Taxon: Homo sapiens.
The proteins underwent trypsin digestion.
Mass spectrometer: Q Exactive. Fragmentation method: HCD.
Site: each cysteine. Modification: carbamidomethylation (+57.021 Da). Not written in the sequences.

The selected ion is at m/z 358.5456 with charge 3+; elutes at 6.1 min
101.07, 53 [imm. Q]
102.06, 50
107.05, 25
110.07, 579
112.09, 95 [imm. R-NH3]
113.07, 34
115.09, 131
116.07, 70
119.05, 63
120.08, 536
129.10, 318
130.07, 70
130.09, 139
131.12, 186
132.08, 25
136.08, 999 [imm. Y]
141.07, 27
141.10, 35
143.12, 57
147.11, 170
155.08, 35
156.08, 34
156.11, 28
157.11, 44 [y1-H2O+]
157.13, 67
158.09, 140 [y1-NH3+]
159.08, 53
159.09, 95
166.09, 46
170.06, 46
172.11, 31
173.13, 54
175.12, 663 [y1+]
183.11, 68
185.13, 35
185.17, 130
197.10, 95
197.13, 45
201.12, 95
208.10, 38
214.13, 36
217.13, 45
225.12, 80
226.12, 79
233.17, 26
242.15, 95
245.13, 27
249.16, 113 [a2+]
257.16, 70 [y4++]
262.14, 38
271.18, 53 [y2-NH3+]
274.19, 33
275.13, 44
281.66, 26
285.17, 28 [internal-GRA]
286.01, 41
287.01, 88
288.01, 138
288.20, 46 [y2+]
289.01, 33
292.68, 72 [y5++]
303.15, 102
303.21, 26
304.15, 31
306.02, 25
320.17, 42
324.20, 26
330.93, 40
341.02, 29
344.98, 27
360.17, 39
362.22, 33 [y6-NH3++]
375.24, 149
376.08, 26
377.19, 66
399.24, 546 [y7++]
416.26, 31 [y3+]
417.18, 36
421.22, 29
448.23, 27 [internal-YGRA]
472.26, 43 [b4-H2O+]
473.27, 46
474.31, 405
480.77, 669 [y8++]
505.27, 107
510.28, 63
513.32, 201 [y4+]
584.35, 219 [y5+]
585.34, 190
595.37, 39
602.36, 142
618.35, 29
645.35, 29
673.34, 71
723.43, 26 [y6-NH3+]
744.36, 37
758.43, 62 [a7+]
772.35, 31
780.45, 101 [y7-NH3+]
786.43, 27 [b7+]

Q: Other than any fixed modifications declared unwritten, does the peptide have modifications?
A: None to report.

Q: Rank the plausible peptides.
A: LYGRAPQLR
Probability correct: 0.99

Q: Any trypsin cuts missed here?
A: 1, located after R4.

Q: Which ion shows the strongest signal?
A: Ion imm. Y is the peak at m/z 136.08: the immonium ion of tyrosine.

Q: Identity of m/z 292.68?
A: What appears at m/z 292.68 is y5++, namely the last 5 residues (APQLR), charge 2+.

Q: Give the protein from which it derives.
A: Protein AMBP (AMBP, P02760), residues 150 to 158.